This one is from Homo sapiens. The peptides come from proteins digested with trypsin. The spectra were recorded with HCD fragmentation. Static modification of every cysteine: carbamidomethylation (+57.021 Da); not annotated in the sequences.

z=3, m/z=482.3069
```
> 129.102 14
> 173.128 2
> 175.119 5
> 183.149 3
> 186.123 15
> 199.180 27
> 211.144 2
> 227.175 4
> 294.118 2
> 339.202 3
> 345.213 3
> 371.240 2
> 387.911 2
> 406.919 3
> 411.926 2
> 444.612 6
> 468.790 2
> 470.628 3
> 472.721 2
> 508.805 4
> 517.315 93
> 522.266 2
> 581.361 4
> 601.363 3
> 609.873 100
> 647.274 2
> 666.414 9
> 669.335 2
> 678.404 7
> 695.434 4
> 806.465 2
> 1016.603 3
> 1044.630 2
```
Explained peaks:
175.12	y1
371.24	y3
186.12	y3^2
695.43	y6
468.79	y8^2
517.32	y9^2
581.36	y10^2
387.91	y10^3
609.87	y11^2
406.92	y11^3
666.41	y12^2
444.61	y12^3
227.18	b2
678.40	y6-17
806.47	y7-17
1016.60	y9-17
508.81	y9-17^2
601.36	y11-17^2
199.18	a2
183.15	int(PL-28)
211.14	int(PL)
339.20	int(PLQ)
Proposed sequence: LIGKPLQPARPVR (confidence 99%)
Modifications: none; Theoretical neutral mass: 1443.9038 Da; Precursor mass error: -3.4 ppm; Share of listed intensity explained: 90%; From protein: Uncharacterized protein C8orf88 (C8orf88, P0DMB2); Residues: 6-18; Residues the ladder does not order: L6-Q7, P8-R10, P11-V12